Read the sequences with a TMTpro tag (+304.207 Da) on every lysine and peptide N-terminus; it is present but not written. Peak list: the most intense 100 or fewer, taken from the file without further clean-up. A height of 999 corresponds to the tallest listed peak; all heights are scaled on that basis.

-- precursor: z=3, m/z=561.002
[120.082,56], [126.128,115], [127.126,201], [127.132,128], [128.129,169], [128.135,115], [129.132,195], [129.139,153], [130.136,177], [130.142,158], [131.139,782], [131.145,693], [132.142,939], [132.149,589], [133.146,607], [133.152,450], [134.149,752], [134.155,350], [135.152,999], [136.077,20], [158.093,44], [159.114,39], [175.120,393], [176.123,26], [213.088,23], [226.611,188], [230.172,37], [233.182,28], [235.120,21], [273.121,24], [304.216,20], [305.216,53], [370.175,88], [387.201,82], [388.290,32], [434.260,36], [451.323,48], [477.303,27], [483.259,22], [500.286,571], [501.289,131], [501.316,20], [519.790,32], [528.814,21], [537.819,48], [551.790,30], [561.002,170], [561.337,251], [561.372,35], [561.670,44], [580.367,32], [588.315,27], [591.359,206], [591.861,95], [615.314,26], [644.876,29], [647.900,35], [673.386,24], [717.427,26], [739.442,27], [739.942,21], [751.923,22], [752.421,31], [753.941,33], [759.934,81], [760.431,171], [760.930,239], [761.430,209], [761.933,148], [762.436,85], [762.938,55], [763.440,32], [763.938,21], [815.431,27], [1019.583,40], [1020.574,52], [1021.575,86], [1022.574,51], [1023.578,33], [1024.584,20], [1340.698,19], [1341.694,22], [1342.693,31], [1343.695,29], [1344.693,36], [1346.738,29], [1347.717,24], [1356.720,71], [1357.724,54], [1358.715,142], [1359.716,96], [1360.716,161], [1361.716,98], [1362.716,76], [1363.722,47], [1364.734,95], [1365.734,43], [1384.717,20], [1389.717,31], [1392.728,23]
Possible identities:
* EKSLDLPDR: 99%
Formula: C61[13C]14H127N15[15N]4O23
Theoretical neutral mass: 1679.9703 Da
Explained intensity: 75%
Bond coverage: 7 of 8
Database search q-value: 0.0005
Source protein: Disks large-associated protein 2 (Dlgap2, Q8BJ42)
Species: Mus musculus
Observed mass: 1679.984 Da
Assigned peaks: reporter ion = 126.128, reporter ion = 127.126, reporter ion = 127.132, reporter ion = 128.129, reporter ion = 128.135, reporter ion = 129.132, reporter ion = 129.139, reporter ion = 130.136, reporter ion = 130.142, reporter ion = 131.139, reporter ion = 131.145, reporter ion = 132.142, reporter ion = 132.149, reporter ion = 133.146, reporter ion = 133.152, reporter ion = 134.149, reporter ion = 134.155, reporter ion = 135.152, y1-NH3 = 158.093, y1 = 175.120, y1 isotope = 176.123, y2-NH3 = 273.121, tag ion = 305.216, y3-NH3 = 370.175, y3 = 387.201, b1 = 434.260, b3++ = 477.303, y4-NH3 = 483.259, y4 = 500.286, y4 isotope = 501.289, parent+++ = 561.002, parent+++ isotope = 561.337, parent+++ 2nd isotope = 561.670, b5++ = 591.359, b5++ isotope = 591.861, y5 = 615.314, b6++ = 647.900, b8++ = 753.941, y7 = 815.431

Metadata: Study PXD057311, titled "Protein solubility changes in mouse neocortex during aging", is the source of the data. The biological source of the sample is Mus musculus. Digest: trypsin. Fragment spectra were generated by HCD and measured on Orbitrap Exploris 480.